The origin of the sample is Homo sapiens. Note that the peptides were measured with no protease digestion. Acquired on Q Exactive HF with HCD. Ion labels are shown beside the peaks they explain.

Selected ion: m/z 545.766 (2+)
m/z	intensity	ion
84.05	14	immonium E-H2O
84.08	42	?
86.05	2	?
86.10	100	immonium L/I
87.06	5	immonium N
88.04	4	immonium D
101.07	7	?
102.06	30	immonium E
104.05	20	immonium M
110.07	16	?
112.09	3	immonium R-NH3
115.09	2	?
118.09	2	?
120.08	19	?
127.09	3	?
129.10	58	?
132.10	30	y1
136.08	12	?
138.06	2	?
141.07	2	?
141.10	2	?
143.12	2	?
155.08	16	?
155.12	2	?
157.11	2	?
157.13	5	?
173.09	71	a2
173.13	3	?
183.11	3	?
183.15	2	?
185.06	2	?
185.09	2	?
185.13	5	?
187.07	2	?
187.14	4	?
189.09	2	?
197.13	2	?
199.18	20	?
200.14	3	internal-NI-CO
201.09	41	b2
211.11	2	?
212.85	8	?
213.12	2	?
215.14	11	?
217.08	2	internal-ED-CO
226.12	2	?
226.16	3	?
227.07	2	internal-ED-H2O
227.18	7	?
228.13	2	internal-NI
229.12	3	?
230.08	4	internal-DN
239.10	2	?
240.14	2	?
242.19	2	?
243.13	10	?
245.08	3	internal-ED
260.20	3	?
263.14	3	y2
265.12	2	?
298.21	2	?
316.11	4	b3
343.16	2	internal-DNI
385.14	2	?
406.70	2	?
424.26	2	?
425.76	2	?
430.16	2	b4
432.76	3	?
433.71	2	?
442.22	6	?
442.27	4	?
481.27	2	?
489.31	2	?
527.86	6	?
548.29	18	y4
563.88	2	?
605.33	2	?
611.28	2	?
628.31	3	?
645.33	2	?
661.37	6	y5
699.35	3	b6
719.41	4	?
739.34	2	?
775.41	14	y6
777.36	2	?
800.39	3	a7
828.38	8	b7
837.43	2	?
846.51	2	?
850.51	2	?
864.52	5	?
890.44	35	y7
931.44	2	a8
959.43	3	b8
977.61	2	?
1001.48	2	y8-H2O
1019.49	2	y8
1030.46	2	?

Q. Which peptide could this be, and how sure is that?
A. {"AEDNIREML": "confident, 99%"}

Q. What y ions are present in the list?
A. y1, y2, y4, y5, y6, y7 and y8.

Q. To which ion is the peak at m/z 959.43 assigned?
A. The signal at m/z 959.43 corresponds to b8, namely the first 8 residues (AEDNIREM), charge 1+.

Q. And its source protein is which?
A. Prefoldin subunit 1 (PFDN1, O60925), residues 108 to 116.

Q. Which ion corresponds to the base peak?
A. m/z 86.10 is identified as immonium L/I, representing the immonium ion of leucine or isoleucine.